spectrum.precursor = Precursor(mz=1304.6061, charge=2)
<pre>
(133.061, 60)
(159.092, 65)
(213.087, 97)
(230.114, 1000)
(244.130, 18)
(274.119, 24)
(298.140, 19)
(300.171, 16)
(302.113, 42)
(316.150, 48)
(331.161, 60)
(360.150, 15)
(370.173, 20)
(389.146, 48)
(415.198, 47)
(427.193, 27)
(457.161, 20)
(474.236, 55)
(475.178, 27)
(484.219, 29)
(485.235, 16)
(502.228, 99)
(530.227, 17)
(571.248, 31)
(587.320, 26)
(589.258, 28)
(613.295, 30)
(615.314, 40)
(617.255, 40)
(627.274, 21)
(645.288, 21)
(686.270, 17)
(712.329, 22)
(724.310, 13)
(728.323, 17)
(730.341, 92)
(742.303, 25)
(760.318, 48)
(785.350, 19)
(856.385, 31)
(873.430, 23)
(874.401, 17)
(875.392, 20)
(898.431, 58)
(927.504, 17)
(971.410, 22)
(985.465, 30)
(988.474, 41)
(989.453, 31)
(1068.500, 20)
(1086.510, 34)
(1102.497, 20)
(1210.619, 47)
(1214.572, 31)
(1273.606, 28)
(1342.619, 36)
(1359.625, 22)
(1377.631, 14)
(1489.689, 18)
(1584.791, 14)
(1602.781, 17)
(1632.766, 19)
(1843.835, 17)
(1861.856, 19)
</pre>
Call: EMEDLGFSDFNLGPEPEFFLFK
ID confidence: tentative
Peak identities:
<pre>
(133.061, 60) unassigned
(159.092, 65) unassigned
(213.087, 97) unassigned
(230.114, 1000) unassigned
(244.130, 18) unassigned
(274.119, 24) unassigned
(298.140, 19) unassigned
(300.171, 16) unassigned
(302.113, 42) unassigned
(316.150, 48) unassigned
(331.161, 60) unassigned
(360.150, 15) unassigned
(370.173, 20) unassigned
(389.146, 48) unassigned
(415.198, 47) unassigned
(427.193, 27) unassigned
(457.161, 20) unassigned
(474.236, 55) unassigned
(475.178, 27) unassigned
(484.219, 29) unassigned
(485.235, 16) unassigned
(502.228, 99) unassigned
(530.227, 17) unassigned
(571.248, 31) unassigned
(587.320, 26) unassigned
(589.258, 28) unassigned
(613.295, 30) unassigned
(615.314, 40) unassigned
(617.255, 40) unassigned
(627.274, 21) unassigned
(645.288, 21) unassigned
(686.270, 17) unassigned
(712.329, 22) unassigned
(724.310, 13) unassigned
(728.323, 17) unassigned
(730.341, 92) unassigned
(742.303, 25) unassigned
(760.318, 48) unassigned
(785.350, 19) unassigned
(856.385, 31) unassigned
(873.430, 23) unassigned
(874.401, 17) unassigned
(875.392, 20) unassigned
(898.431, 58) unassigned
(927.504, 17) y7
(971.410, 22) unassigned
(985.465, 30) unassigned
(988.474, 41) unassigned
(989.453, 31) unassigned
(1068.500, 20) unassigned
(1086.510, 34) unassigned
(1102.497, 20) unassigned
(1210.619, 47) y10
(1214.572, 31) unassigned
(1273.606, 28) unassigned
(1342.619, 36) unassigned
(1359.625, 22) unassigned
(1377.631, 14) unassigned
(1489.689, 18) unassigned
(1584.791, 14) y13
(1602.781, 17) unassigned
(1632.766, 19) unassigned
(1843.835, 17) unassigned
(1861.856, 19) unassigned
</pre>

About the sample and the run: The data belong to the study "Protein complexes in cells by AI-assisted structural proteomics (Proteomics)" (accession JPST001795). The sample originates from Bacillus subtilis subsp. subtilis str. 168. Recorded for this sample: strain: 168. Proteolytic enzyme: trypsin. These spectra were measured on Q Exactive.